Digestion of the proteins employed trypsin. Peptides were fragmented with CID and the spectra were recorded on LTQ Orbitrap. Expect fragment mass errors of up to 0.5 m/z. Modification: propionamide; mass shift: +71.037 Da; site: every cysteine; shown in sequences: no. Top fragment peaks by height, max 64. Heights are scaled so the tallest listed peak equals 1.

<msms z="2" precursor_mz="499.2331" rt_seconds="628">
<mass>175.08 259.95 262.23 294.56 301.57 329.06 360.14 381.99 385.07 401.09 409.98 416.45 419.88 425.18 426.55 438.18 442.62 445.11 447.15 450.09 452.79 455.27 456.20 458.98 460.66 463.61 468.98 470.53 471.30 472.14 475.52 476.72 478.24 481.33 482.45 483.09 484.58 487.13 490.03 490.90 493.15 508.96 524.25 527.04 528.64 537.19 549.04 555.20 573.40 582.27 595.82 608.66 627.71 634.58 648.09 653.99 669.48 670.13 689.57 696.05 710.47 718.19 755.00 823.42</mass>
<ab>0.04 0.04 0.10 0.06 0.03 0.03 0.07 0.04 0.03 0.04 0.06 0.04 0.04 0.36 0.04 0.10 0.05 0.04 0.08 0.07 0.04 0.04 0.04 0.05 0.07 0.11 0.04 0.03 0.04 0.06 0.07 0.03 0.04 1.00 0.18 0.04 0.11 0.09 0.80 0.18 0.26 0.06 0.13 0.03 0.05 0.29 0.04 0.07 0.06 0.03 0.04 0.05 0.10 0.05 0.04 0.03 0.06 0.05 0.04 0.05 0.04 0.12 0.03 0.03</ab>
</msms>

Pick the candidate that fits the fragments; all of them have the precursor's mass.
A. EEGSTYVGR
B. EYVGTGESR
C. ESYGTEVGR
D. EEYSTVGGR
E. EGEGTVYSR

E, which is EGEGTVYSR. Match counts for b and y ions: 3 for A, 4 for B, 3 for C, 3 for D and 6 for E.

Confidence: very likely
Peak assignments:
175.08: y1
262.23: y2
425.18: y3
524.25: y4
573.40: b6
823.42: b8
456.20: b5-H2O
555.20: b6-H2O
718.19: b7-H2O
490.03: parent-H2O 2+